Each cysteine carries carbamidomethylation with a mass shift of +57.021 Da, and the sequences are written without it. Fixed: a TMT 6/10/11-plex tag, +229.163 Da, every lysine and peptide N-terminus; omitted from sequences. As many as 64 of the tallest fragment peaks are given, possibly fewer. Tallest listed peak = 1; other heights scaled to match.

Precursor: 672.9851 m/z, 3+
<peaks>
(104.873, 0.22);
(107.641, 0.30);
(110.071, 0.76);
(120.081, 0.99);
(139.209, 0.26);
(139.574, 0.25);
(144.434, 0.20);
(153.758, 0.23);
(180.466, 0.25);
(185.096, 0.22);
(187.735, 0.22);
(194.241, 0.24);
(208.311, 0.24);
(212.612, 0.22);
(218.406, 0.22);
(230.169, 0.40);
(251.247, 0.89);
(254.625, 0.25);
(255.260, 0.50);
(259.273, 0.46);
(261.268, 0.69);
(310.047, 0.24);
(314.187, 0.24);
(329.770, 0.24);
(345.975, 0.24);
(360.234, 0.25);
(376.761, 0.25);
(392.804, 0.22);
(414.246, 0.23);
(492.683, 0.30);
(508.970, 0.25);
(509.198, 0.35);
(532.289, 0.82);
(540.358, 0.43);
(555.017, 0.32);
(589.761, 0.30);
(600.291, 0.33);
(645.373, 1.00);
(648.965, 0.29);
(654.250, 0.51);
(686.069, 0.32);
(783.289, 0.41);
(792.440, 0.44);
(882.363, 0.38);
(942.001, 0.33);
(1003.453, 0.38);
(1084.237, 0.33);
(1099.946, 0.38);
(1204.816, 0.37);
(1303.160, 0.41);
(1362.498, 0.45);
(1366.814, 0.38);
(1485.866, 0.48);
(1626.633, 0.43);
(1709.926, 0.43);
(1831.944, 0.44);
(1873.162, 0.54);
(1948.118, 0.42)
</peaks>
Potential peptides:
1. SNTLFIDDVECMGMR (probable, 90%)
Theoretical neutral mass: 2015.9318 Da
Mass error: +0.8 ppm
Intensity explained: 22%
Bond coverage: 6 of 14
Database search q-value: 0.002
From protein: Tektin (MGAL_10B025588, A0A8B6GPN2)
Organism: Mytilus galloprovincialis
Order not shown by the fragments: S1-T3, I6-D8, C11-R15
Fragment matches: 645.373 -> b4 | 120.081 -> immonium F | 532.289 -> b3 | 654.250 -> y5 | 792.440 -> b5 | 783.289 -> y6 | 230.169 -> whole tag | 882.363 -> y7

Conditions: The sample was prepared from Mytilus galloprovincialis. Protease: trypsin. The data come from LTQ Orbitrap Elite.